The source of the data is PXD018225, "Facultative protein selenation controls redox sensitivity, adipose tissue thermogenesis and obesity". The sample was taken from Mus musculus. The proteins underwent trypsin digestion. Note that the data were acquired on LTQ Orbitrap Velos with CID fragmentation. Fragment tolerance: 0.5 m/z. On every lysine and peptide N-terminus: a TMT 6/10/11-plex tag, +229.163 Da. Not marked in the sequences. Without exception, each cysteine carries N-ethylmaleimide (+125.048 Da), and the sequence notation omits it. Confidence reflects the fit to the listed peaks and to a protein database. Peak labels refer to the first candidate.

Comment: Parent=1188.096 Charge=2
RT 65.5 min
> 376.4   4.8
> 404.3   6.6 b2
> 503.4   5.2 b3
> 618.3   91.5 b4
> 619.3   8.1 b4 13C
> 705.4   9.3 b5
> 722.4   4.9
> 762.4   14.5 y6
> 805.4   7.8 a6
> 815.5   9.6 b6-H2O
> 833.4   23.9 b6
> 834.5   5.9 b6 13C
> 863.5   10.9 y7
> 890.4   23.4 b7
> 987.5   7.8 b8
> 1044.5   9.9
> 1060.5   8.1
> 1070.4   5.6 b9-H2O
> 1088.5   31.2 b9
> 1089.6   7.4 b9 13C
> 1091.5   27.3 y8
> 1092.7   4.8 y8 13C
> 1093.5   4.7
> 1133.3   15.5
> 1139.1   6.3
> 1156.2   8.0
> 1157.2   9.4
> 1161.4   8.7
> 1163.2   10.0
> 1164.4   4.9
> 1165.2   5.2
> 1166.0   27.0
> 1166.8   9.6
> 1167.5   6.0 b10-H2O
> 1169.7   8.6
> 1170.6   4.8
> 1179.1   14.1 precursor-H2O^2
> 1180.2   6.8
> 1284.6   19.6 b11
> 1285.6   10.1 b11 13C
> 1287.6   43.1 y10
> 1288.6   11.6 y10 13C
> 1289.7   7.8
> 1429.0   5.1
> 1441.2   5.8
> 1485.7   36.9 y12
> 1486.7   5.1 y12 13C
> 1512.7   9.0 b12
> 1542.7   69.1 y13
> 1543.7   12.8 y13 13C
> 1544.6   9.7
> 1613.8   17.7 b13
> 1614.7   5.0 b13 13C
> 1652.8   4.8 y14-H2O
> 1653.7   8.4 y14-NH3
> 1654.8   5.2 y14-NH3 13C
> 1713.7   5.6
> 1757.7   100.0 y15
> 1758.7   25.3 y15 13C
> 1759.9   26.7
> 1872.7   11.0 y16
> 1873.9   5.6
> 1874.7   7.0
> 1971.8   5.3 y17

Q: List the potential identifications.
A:
* SSVDSQGPTPVCTPTFLER [0.99]

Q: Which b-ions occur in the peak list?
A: b2, b3, b4, b5, b6, b7, b8, b9, b11, b12 and b13.

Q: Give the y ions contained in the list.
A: y6, y7, y8, y10, y12, y13, y15, y16 and y17.

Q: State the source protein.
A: MKI67 FHA domain-interacting nucleolar phosphoprotein (Nifk, Q91VE6), residues 249 to 267.